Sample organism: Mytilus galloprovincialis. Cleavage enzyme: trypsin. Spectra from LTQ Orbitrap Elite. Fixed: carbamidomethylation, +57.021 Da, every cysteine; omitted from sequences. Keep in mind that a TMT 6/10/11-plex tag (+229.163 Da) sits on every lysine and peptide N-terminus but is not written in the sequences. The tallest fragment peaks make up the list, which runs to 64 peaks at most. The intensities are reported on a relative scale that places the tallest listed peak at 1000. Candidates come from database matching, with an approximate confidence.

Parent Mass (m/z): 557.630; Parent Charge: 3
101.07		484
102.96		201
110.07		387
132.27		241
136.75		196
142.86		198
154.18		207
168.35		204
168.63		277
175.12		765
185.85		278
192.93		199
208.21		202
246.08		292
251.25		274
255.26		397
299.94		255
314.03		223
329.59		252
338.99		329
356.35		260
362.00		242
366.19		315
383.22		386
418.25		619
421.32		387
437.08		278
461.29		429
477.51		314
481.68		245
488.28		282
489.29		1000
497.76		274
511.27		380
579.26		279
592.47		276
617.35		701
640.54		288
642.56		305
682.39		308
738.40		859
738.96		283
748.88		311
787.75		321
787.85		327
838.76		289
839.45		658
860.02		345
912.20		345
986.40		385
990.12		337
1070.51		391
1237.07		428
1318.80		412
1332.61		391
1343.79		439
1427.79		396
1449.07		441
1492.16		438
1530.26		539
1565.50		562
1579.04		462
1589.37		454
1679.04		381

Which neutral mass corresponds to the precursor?
M = (m/z − 1.00728) × 3 = 1669.868 Da.

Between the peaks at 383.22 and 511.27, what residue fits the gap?
The peaks are 128.05 apart, matching glutamine (Q) with residue mass 128.06.

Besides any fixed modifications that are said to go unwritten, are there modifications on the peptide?
No, there is none to report.

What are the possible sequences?
STAQSQTNLQAHR, probability 0.99

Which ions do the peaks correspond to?
101.07,Q immonium
110.07,H immonium
175.12,y1
366.19,y3-NH3
383.22,y3
418.25,b2
461.29,a3
489.29,b3
511.27,y4
617.35,b4
738.40,y6
748.88,b12(2+)
839.45,y7

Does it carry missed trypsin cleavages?
No, none.